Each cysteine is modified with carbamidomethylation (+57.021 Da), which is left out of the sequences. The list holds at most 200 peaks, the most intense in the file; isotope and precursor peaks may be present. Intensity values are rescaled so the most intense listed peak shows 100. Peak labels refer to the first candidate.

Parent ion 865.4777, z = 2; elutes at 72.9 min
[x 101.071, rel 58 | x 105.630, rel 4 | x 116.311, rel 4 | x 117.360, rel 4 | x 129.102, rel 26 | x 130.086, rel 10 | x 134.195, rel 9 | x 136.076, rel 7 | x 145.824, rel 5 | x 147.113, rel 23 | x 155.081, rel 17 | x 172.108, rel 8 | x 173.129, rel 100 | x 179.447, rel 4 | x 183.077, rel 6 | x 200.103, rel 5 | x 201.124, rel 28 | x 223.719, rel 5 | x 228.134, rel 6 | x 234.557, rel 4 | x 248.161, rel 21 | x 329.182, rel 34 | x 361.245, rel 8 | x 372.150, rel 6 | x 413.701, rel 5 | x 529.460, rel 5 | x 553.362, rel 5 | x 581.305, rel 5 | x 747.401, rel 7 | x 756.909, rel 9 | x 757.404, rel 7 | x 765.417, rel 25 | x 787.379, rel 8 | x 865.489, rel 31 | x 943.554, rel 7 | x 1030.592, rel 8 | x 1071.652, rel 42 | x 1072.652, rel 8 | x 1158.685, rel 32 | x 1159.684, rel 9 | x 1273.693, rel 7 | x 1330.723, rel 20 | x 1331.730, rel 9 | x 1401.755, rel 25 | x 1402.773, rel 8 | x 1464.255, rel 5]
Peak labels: 147.113 y1, 248.161 y2, 361.245 y3, 1071.652 y10, 1158.685 y11, 1330.723 y13, 765.417 y15++, 201.124 b2, 329.182 b3, 129.102 y1-H2O, 130.086 y1-NH3, 756.909 y15-NH3++, 173.129 a2, 172.108 QA-CO internal, 200.103 QA internal, 228.134 VQ internal, 372.150 QAGD internal, 101.071 Imm-Q, 757.404 y15-NH3++ isotope, 1072.652 y10 isotope, 1159.684 y11 isotope, 1331.730 y13 isotope
Match: TVQAGDSPSAVRSILTK [very strong]
Modified residues: none
Molecular formula: C73H128N22O26
Calculated monoisotopic mass: 1728.9370 Da
Precursor error: +2.2 ppm
Explained intensity: 72%
Cleavages seen: 8 of 16
Observed mass: 1728.941 Da

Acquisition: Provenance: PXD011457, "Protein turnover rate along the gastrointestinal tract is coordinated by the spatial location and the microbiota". The sample originates from Mus musculus. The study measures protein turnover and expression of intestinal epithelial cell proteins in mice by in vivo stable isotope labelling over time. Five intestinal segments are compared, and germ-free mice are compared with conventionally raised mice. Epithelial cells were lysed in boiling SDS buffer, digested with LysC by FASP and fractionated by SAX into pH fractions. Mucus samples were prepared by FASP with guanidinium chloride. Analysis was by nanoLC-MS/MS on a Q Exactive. Dissociation method: HCD.